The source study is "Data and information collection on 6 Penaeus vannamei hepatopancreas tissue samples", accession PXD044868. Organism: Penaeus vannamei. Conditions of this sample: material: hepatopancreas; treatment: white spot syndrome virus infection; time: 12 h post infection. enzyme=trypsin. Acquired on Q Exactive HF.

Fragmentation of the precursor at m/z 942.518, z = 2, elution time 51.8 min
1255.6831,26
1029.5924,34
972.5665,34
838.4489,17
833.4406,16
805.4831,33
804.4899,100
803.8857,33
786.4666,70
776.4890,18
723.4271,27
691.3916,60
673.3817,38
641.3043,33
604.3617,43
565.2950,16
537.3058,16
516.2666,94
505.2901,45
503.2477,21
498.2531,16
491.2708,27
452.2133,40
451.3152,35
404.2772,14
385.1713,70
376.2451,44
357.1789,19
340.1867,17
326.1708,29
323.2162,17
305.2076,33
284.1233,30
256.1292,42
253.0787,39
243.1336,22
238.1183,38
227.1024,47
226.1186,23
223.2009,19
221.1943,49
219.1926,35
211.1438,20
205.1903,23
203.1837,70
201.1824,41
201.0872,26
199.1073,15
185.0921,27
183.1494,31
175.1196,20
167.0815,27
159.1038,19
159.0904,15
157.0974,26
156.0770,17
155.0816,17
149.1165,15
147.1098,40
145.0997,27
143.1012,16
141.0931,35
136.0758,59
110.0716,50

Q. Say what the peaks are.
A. 226.1186 PAG internal, 238.1183 PSA-H2O internal, 243.1336 y2-H2O, 256.1292 PSA internal, 284.1233 GPE internal, 340.1867 PEL internal, 376.2451 b1, 385.1713 PSAE internal, 452.2133 PAGPE internal, 498.2531 y5-H2O, 505.2901 b2, 516.2666 y5, 565.2950 PAGPEL internal, 604.3617 b3, 673.3817 b4-H2O, 691.3916 b4, 786.4666 b5-H2O, 972.5665 b7, 1029.5924 b8, 1255.6831 b10

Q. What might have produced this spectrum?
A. {"[iTRAQ8plex]-AEVSLPAGPELPSAEI": "secure"}

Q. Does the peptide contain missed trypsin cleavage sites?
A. None.

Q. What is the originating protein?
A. Neuroblast differentiation-associated protein AHNAK (C7M84_008334, A0A423T9X4), residues 1458 to 1473 (shared; other genes: 2).

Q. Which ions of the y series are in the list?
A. y5.

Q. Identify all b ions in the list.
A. b1, b2, b3, b4, b7, b8 and b10.